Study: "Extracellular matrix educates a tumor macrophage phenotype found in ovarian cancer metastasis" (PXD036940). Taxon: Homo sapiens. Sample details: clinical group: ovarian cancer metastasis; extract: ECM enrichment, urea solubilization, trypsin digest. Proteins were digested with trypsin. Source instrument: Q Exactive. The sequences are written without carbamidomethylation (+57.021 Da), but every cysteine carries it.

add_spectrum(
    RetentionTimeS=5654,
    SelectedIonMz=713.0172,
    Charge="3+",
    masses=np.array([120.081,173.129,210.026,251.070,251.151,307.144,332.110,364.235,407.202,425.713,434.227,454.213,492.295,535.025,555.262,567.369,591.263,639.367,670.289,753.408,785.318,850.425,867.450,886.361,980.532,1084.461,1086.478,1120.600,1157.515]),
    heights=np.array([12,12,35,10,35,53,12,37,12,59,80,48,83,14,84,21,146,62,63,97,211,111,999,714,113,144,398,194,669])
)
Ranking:
1) IHLQFNNIASITDDTFCK, 0.99
Mods: only the fixed ones
Formula: C94H145N25O30S
Theoretical neutral mass: 2136.0310 Da
Intensity explained: 91%
Bond coverage: 14 of 17
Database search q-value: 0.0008
From protein: Mimecan (OGN, P20774)
Position in protein: 239-256
Measured neutral mass: 2136.030 Da
Cleavage: one end was not made by the enzyme
Peaks accounted for:
| m/z | ion |
|---|---|
| 120.081 | immonium F |
| 251.151 | b2 |
| 307.144 | y2 |
| 332.110 | internal TDD |
| 364.235 | b3 |
| 425.713 | b7-NH3^2+ |
| 434.227 | b7^2+ |
| 454.213 | y3 |
| 492.295 | b4 |
| 555.262 | y4 |
| 639.367 | b5 |
| 670.289 | y5 |
| 753.408 | b6 |
| 785.318 | y6 |
| 850.425 | b7-NH3 |
| 867.450 | b7 |
| 886.361 | y7 |
| 980.532 | b8 |
| 1086.478 | y9 |
| 1120.600 | b10-H2O |
| 1157.515 | y10 |